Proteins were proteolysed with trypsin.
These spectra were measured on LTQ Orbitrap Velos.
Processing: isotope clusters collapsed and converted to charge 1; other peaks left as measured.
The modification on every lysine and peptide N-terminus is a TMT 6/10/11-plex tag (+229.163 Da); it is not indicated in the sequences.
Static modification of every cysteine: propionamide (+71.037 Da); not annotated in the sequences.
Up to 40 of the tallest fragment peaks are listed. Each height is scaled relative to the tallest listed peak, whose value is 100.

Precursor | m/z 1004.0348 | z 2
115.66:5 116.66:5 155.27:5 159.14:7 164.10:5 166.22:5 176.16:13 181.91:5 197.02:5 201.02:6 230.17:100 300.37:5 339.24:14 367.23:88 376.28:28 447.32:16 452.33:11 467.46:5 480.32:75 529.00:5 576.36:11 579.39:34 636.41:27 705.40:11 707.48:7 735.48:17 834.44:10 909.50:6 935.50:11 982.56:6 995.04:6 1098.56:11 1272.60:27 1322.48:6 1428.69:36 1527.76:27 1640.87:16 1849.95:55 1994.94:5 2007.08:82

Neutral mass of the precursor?
Neutral mass: 2006.055 Da; formula: (m/z − 1.00728) × 2.

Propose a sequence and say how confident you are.
HLVGVCYTEEEAK
How sure: 99%

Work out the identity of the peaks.
230.17 cleaved tag | 367.23 b(1) | 2007.08 prec | 480.32 b(2) | 1428.69 y(10) | 579.39 b(3) | 376.28 y(1) | 636.41 b(4) | 1527.76 y(11) | 1272.60 y(8) | 735.48 b(5) | 447.32 y(2) | 1640.87 y(12) | 339.24 a(1) | 935.50 y(6) | 705.40 y(4) | 576.36 y(3) | 452.33 a(2) | 1098.56 y(7) | 834.44 y(5) | 995.04 prec-H2O++